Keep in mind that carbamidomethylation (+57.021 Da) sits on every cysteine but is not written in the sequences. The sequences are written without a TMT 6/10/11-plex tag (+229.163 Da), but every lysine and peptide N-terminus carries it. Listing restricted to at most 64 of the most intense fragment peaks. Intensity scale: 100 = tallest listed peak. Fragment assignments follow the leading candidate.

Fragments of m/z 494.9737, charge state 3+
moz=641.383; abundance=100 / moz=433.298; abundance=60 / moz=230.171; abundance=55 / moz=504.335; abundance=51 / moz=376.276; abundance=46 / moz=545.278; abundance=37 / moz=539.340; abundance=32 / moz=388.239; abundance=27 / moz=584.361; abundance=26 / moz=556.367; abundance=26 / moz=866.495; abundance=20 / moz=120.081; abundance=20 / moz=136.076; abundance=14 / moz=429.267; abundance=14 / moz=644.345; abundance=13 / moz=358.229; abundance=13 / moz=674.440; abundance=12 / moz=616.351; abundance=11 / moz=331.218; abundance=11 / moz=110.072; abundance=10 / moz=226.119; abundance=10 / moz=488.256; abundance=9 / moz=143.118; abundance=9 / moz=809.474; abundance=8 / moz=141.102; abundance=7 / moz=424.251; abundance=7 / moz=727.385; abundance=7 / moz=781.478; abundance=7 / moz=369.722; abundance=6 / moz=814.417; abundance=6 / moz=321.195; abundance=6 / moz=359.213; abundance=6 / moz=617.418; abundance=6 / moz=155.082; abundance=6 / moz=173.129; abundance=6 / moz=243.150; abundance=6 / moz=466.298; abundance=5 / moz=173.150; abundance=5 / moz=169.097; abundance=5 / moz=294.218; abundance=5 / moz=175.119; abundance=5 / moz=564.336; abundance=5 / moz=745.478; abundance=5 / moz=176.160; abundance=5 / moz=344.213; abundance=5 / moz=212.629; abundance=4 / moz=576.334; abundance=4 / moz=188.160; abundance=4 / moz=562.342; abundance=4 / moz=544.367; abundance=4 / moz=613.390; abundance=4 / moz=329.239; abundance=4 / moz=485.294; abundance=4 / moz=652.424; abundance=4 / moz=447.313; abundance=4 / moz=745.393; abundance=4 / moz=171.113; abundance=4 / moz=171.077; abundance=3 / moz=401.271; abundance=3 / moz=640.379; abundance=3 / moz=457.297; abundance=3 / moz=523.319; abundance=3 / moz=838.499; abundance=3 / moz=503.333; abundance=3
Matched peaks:
376.276: y1 +K
433.298: y2 +G
504.335: y3 +A
617.418: y4 +L
674.440: y5 +G
745.478: y6 +A
331.218: b1 +T
388.239: b2 +G
485.294: b3 +P
584.361: b4 +V
641.383: b5 +G
809.474: b7 +PA
866.495: b8 +G
457.297: a3
556.367: a4
613.390: a5
781.478: a7
838.499: a8
141.102: internal PA-CO
143.118: internal GL-CO
155.082: internal GP
169.097: internal PA
171.113: internal GL
226.119: internal GPA
230.171: tag ion
Putative IDs:
  TGPVGPAGLAGK 0.99
Formula: C61[13C]8H117N15[15N]2O18 | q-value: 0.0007 | From protein: Collagen alpha-2(XI) chain (Col11a2, Q64739) | Residues the ladder does not order: none

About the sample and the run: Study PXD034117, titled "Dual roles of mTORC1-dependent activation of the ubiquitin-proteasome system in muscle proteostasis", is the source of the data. The sample derives from Mus musculus. Experimental condition: material: skeletal muscle. The sample was digested using trypsin. MS instrument: Q Exactive HF.